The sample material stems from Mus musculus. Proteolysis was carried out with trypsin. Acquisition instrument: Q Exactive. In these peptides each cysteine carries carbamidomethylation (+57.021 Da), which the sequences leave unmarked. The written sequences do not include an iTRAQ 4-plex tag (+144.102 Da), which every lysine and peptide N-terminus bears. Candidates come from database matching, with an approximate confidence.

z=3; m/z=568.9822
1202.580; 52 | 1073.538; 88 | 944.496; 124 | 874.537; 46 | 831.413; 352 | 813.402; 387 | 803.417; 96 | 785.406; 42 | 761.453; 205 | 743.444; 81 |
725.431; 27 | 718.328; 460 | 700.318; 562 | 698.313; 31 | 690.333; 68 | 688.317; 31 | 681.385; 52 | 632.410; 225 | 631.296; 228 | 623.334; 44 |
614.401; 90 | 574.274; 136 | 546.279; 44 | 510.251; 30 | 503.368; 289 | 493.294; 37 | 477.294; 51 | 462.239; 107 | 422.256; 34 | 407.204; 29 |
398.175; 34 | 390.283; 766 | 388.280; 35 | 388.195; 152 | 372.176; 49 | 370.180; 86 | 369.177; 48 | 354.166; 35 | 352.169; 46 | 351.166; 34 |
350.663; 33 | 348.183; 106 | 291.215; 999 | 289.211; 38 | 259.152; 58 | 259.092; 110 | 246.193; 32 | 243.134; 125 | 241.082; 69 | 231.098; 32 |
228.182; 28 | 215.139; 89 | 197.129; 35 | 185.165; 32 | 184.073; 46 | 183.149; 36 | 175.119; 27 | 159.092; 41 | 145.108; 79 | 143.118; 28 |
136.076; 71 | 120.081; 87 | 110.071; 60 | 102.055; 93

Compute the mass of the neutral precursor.
It is 1703.925 Da, since (m/z − 1.00728) × 3 gives that value.

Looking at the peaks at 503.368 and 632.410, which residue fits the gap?
Peak-to-peak difference 129.042; matches glutamate (E), residue mass 129.043.

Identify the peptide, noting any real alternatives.
* NEWGSLLEELVK | firm

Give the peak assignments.
291.215 -> y1 +K; 390.283 -> y2 +V; 503.368 -> y3 +L; 632.410 -> y4 +E; 761.453 -> y5 +E; 874.537 -> y6 +L; 259.152 -> b1 +N; 388.195 -> b2 +E; 574.274 -> b3 +W; 631.296 -> b4 +G; 718.328 -> b5 +S; 831.413 -> b6 +L; 944.496 -> b7 +L; 1073.538 -> b8 +E; 1202.580 -> b9 +E; 614.401 -> y4-H2O; 743.444 -> y5-H2O; 370.180 -> b2-H2O; 700.318 -> b5-H2O; 813.402 -> b6-H2O; 546.279 -> a3; 690.333 -> a5; 803.417 -> a6; 215.139 -> internal LE-CO; 231.098 -> internal EE-CO; 241.082 -> internal EE-H2O; 243.134 -> internal LE; 259.092 -> internal EE; 354.166 -> internal LEE-H2O; 372.176 -> internal LEE; 102.055 -> Imm-E; 159.092 -> Imm-W; 145.108 -> intact tag

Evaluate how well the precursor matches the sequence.
The m/z should be 568.9852 in theory, so the error is -5.3 ppm.

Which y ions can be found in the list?
y1, y2, y3, y4, y5 and y6.

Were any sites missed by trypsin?
Zero.

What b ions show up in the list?
b1, b2, b3, b4, b5, b6, b7, b8 and b9.